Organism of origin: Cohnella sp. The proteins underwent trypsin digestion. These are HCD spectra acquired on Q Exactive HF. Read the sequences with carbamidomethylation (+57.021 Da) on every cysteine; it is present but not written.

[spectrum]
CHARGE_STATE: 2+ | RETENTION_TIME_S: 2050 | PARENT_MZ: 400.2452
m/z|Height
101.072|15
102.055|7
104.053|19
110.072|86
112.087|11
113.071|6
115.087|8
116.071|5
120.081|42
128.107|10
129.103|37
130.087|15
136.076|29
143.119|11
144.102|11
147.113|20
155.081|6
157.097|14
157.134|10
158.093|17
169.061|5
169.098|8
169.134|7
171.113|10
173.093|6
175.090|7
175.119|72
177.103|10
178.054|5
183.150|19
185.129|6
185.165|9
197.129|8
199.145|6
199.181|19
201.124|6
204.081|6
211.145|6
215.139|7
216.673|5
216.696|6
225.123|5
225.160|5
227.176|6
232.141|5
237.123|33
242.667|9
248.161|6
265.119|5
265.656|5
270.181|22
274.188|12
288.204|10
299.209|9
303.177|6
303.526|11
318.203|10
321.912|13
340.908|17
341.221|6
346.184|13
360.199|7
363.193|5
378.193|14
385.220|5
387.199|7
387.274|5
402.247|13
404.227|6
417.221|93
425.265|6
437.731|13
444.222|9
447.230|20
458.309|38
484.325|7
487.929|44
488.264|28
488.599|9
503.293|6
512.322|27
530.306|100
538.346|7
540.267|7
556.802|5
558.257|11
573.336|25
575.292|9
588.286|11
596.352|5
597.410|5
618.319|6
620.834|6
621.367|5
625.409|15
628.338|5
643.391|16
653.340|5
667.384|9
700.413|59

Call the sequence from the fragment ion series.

With a charge of 2+, the precursor at m/z 400.2452 amounts to 798.476 Da as a neutral molecule.

We read the y series from the C-terminus, starting from water plus a proton (19.018):
y1 175.119: +156.101 = R
y2 232.141: +57.022 = G
y3 360.199: +128.058 = Q
y4 417.221: +57.022 = G
y5 530.306: +113.085 = L/I
y6 643.391: +113.085 = L/I
y7 700.413: +57.022 = G
Between the last y ion and the whole peptide (MH+): 99.07 = V

b series read N-terminus first; origin at a proton (1.007):
b ion 157.097: +156.090 = a gap (could be R, or G + V, in either order)
b ion 270.181: +113.084 = L/I

Matched to VGIIGQGR, 798.471 Da calc. The ladders do not distinguish L from I.

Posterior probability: 99%
Fragment matches: {"Imm-Q": 101.07, "Imm-R-NH3": 112.09, "a2": 129.10, "b2": 157.10, "y1-NH3": 158.09, "y1": 175.12, "y2": 232.14, "y5++": 265.66, "b3": 270.18, "internal GIIG": 341.22, "y3": 360.20, "y4": 417.22, "y5": 530.31, "y6": 643.39, "y7": 700.41}